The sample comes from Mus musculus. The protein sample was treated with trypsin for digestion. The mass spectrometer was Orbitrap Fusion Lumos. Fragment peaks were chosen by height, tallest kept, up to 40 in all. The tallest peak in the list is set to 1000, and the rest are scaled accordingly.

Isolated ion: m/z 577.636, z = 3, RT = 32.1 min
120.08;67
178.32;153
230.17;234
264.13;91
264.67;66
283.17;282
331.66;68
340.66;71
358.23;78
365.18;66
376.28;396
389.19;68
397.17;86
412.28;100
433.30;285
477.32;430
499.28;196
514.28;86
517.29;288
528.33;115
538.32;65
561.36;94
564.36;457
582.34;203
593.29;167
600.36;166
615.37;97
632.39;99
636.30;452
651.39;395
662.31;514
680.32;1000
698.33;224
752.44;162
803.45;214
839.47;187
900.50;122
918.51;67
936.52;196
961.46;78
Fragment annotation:
| m/z | ion |
|---|---|
| 376.28 | y1 +K[TMT6plex] |
| 477.32 | y2 +T |
| 564.36 | y3 +S |
| 651.39 | y4 +S |
| 752.44 | y5 +T |
| 839.47 | y6 +S |
| 936.52 | y7 +P |
| 517.29 | y8^2 +P |
| 397.17 | b1 +[TMT6plex]-S[Phospho] |
| 698.33 | b4 +ITS |
| 918.51 | y7-H2O |
| 412.28 | b2-H3PO4 |
| 593.29 | b3-H2O |
| 600.36 | b4-H3PO4 |
| 680.32 | b4-H2O |
| 961.46 | b7-H2O |
| 230.17 | tag ion |
Sequence: [TMT6plex]-S[Phospho]ITSPPSTSSTK[TMT6plex] (98%)
PTMs: a TMT 6/10/11-plex tag on the N-terminus, phosphorylation on S1 and a TMT 6/10/11-plex tag on K12
Theoretical neutral mass: 1729.8905 Da
Share of listed intensity explained: 57%
Backbone bonds with an ion: 9 of 11
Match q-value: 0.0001
Protein match: Nuclear factor 1 X-type (Nfix, P70257)
Protein positions: 265-276
Precursor neutral mass: 1729.886 Da
Residues whose order the peaks leave open: I2-S4